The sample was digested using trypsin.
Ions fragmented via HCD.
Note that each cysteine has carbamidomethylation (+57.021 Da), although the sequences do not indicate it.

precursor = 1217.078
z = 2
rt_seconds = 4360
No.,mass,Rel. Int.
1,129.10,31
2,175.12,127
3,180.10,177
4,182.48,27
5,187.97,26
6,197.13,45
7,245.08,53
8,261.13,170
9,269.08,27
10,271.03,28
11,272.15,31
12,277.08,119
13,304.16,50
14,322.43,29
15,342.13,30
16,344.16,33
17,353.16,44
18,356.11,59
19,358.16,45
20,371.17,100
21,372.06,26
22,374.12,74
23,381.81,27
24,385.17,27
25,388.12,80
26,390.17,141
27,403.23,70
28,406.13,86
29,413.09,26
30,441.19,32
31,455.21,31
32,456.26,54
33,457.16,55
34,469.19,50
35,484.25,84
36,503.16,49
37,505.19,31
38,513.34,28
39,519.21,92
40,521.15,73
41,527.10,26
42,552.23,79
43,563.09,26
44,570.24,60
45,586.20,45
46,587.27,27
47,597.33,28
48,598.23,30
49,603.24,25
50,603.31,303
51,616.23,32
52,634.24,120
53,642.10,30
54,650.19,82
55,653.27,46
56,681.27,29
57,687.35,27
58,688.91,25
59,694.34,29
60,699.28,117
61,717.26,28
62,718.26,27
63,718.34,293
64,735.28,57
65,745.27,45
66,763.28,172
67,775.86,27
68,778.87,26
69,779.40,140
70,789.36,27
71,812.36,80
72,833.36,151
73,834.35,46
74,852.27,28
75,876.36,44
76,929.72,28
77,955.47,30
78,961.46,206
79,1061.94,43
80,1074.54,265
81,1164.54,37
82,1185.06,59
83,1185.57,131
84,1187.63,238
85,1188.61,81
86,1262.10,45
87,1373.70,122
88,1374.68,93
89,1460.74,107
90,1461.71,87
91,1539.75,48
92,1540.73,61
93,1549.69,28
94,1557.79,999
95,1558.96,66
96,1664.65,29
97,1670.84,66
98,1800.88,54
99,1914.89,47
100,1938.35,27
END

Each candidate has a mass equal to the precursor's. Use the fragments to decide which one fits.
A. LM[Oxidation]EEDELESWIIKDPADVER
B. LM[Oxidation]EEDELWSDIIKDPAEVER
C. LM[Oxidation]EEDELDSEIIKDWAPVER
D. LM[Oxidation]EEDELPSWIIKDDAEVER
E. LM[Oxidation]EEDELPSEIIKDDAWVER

Answer: D (LM[Oxidation]EEDELPSWIIKDDAEVER). Compare the matched b and y ions: 11 for A, 12 for B, 11 for C, 20 for D and 14 for E.

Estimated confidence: 99%
Interpreted peaks:
y1: 175.12
b2-CH4SO: 197.13
ED internal: 245.08
b2: 261.13
M[Oxidation]E internal: 277.08
y2: 304.16
PSW-H2O internal: 353.16
EED-H2O internal: 356.11
DEL internal: 358.16
PSW internal: 371.17
EED internal: 374.12
M[Oxidation]EE-H2O internal: 388.12
b3: 390.17
y3: 403.23
M[Oxidation]EE internal: 406.13
b4-CH4SO: 455.21
LPSW internal: 484.25
EEDE internal: 503.16
b4: 519.21
M[Oxidation]EED internal: 521.15
b5-CH4SO: 570.24
PSWII internal: 597.33
y5: 603.31
b5-H2O: 616.23
b5: 634.24
y11^2+: 687.35
b6-CH4SO: 699.28
y6: 718.34
a6: 735.28
b6-H2O: 745.27
b6: 763.28
y13^2+: 779.40
b7-CH4SO: 812.36
y7: 833.36
b7: 876.36
y8: 961.46
y9: 1074.54
y10: 1187.63
y11: 1373.70
y12: 1460.74
y13: 1557.79